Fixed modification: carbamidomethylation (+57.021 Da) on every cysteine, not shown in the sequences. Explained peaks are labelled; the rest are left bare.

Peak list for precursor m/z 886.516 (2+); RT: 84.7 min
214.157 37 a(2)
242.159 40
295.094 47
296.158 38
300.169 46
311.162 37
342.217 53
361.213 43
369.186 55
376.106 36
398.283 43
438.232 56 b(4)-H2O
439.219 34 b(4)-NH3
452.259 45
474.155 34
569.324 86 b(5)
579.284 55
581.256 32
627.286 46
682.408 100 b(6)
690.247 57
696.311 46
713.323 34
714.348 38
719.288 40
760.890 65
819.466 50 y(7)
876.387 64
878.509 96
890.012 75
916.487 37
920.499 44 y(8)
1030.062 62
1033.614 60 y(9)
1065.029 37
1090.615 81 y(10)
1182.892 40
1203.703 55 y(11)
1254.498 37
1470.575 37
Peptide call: QLVDLIGITSIMEVLK
Match confidence: good
Elemental formula: C80H142N18O24S
Monoisotopic mass: 1771.0165 Da
Bonds covered: 5 of 15
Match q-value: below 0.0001
Measured neutral mass: 1771.017 Da

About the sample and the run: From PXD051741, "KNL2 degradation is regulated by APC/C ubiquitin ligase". Species: Arabidopsis thaliana. The sample: extract: IgG bead affinity purification, in-gel tryptic digest. Peptides were produced with trypsin as the protease. Acquired on maXis.